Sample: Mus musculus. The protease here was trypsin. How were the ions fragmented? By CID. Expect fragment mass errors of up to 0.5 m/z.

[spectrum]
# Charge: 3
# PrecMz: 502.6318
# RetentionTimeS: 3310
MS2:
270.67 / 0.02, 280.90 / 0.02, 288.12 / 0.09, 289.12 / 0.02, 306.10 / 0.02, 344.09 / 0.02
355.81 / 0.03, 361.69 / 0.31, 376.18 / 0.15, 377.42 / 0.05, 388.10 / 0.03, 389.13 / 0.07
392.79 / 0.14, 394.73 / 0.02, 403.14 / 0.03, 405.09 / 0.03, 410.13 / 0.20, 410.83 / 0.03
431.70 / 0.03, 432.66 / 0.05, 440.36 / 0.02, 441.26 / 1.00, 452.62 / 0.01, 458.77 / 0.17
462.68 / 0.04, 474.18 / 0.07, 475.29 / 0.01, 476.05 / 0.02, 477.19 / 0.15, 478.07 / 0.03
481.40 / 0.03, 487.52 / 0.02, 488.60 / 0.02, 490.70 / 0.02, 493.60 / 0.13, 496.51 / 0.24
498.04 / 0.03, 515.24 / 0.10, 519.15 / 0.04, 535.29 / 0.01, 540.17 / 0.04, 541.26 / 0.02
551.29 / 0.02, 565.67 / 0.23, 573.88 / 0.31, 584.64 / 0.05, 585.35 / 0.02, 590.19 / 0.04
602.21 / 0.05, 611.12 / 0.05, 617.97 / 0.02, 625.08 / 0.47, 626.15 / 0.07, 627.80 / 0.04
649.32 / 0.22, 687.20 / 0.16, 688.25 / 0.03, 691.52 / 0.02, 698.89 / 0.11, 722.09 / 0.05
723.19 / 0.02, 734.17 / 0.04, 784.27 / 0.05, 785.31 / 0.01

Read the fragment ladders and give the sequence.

The precursor is at m/z 502.6318, its charge is 3+, and its neutral mass is 1504.874 Da.

y-ion ladder, read starting at the C-terminus, from H2O plus a proton (19.018):
y1 376.18: +357.16 = K(+229.16)
y2 477.19: +101.01 = T
y3 590.19: +113.00 = L/I
y4 687.20: +97.01 = P
y5 784.27: +97.07 = P
Subtracting the last y ion from MH+: 721.61 = an unresolved gap

The b series goes from the N-terminus, and its starting value is a proton (1.007):
b(n) 625.08: +624.07 = an unresolved gap
b(n) 722.09: +97.01 = P

The steps fix <gap 624.07>PPPLTK(tmt), where a mass stands for residues that they leave open. L is written for L/I.

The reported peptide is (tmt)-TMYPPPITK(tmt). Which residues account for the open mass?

(tmt)-TMY weighs 624.314, for the gap of 624.07.
The peptide's calculated mass is 1504.873 Da.

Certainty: 0.99
Peak annotations:
- 376.18: y_1
- 477.19: y_2
- 590.19: y_3
- 687.20: y_4
- 344.09: y_4++
- 784.27: y_5
- 392.79: y_5++
- 441.26: y_6++
- 625.08: b_3
- 722.09: b_4
- 361.69: b_4++
- 410.13: b_5++
- 458.77: b_6++
- 515.24: b_7++
- 565.67: b_8++
- 496.51: precursor-H2O+++
- 478.07: y_2 M+1
- 626.15: b_3 M+1
- 688.25: y_4 M+1
- 723.19: b_4 M+1
- 785.31: y_5 M+1